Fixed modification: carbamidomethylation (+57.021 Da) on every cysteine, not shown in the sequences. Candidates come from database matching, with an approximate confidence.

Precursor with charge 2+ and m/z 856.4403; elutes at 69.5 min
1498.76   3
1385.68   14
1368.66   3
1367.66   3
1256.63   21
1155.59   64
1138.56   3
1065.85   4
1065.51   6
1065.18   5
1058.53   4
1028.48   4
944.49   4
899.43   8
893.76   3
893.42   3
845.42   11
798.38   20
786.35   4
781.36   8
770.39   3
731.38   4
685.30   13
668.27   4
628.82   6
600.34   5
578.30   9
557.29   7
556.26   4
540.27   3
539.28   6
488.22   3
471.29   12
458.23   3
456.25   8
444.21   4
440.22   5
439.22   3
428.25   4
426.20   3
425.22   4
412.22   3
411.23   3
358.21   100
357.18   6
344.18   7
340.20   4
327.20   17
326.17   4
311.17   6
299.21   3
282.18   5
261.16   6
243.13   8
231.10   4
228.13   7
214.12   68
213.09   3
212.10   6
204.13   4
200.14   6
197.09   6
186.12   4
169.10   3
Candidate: VNIETPNVNMEIPGGK
ID confidence: 99%
Next best: none
Theoretical neutral mass: 1710.8611 Da; Precursor error: +2.9 ppm; Intensity explained: 84%; Bonds covered: 13 of 15; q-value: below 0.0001
Fragment annotation:
186.12	a(2)
197.09	b(2)-NH3
200.14	NI-CO internal
204.13	y(2)
212.10	PN internal
213.09	ET-H2O internal
214.12	b(2)
228.13	NI internal
231.10	ET internal
243.13	IE internal
261.16	y(3)
299.21	a(3)
311.17	PNV internal
326.17	IET-H2O internal
327.20	b(3)
340.20	y(4)-H2O
344.18	IET internal
357.18	NIE internal
358.21	y(4)
412.22	TPNV internal
425.22	PNVN internal
428.25	a(4)
439.22	b(4)-NH3
456.25	b(4)
458.23	NIET internal
471.29	y(5)
488.22	NMEI internal
539.28	b(5)-H2O
540.27	b(5)-NH3
556.26	PNVNM internal
557.29	b(5)
578.30	y(11)^2
600.34	y(6)
628.82	y(12)^2
685.30	PNVNME internal
731.38	y(7)
845.42	y(8)
944.49	y(9)
1058.53	y(10)
1138.56	y(11)-NH3
1155.59	y(11)
1256.63	y(12)
1367.66	y(13)-H2O
1368.66	y(13)-H2O iso1
1385.68	y(13)
1498.76	y(14)

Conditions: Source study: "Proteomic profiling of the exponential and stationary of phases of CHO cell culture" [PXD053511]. The biological material was derived from Cricetulus griseus. Experimental condition: strain: CHO-K1GS (non-antibody producing); material: cell pellet; medium: CD FortiCHO with 4 mM L-glutamine; treatment: cycloheximide before harvest; dose: 100 µg/ml for 5 min; time: 96 h (exponential phase). The peptides come from proteins digested with trypsin. How were the spectra acquired? On Orbitrap Eclipse, using HCD.